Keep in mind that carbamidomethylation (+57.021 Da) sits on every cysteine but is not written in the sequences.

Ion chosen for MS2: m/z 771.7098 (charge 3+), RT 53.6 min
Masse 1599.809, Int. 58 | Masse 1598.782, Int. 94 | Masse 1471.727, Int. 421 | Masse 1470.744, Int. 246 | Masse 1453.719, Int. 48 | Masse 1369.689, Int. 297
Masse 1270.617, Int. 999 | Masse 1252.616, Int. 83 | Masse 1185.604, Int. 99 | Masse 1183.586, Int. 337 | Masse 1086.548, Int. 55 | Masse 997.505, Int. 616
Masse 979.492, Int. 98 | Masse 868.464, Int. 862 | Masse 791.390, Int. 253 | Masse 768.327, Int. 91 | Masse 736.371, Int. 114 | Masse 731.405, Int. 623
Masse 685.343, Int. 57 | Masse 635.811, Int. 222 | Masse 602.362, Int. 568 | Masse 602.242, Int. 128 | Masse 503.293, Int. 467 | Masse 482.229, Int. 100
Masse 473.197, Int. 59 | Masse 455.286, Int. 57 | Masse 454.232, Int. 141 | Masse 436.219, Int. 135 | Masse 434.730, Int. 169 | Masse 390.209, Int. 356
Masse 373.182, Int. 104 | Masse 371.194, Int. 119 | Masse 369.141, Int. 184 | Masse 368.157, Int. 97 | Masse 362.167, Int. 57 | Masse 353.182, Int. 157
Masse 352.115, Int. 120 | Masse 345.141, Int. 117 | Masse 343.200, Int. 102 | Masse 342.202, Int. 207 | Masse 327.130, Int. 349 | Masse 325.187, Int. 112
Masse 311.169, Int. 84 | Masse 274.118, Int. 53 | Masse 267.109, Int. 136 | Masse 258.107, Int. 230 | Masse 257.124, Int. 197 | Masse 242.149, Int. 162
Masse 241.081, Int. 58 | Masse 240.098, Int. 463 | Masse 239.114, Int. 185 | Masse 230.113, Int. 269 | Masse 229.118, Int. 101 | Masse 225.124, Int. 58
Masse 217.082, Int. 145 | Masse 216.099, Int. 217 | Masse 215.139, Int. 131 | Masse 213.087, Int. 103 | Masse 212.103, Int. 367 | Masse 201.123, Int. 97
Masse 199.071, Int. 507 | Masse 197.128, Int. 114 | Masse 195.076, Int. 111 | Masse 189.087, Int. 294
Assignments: 390.209 [y(3)], 503.293 [y(4)], 602.362 [y(5)], 731.405 [y(6)], 868.464 [y(7)], 997.505 [y(8)], 1183.586 [y(9)], 1270.617 [y(10)], 635.811 [y(10)^2], 1369.689 [y(11)], 685.343 [y(11)^2], 1470.744 [y(12)], 1598.782 [y(13)], 217.082 [b(2)], 345.141 [b(3)], 473.197 [b(4)], 602.242 [b(5)], 373.182 [y(3)-NH3], 979.492 [y(8)-H2O], 1252.616 [y(10)-H2O], 1453.719 [y(12)-NH3], 791.390 [y(13)-NH3^2], 199.071 [b(2)-H2O], 327.130 [b(3)-H2O], 189.087 [a(2)], 201.123 [internal-TV], 212.103 [internal-TQ-H2O], 216.099 [internal-SQ], 229.118 [internal-EV], 230.113 [internal-TQ], 239.114 [internal-EH-CO], 240.098 [internal-QE-H2O], 242.149 [internal-IQ], 257.124 [internal-QQ], 258.107 [internal-QE], 267.109 [internal-EH], 274.118 [internal-SW], 325.187 [internal-IQT-H2O], 342.202 [internal-EVL], 343.200 [internal-IQT], 353.182 [internal-QEI-H2O], 371.194 [internal-QEI]
Possible peptides:
  DTQQEIQTVSWEHEVLSQR (very strong)
Mods: none
Elemental formula: C98H153N29O36
Mass error: +1.8 ppm
Bond coverage: 15 of 18
Source protein: Trypanin-like protein (LMXM_34_1810, E9B658)
Position in protein: 312-330
Residues whose order the peaks leave open: D1-T2, S17-R19

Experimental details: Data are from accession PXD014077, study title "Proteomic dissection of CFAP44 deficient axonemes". Organism: Leishmania mexicana MHOM/GT/2001/U1103. Sample details: strain: MHOM/GT/2001/U1103 Cas9 T7; material: flagellar skeletons (axonemes) of promastigotes; genotype: parental (Cas9 T7); extract: detergent- and salt-insoluble flagellar skeleton fraction. Proteins were digested with trypsin. The measurements used Q Exactive as the mass spectrometer and HCD for fragmentation.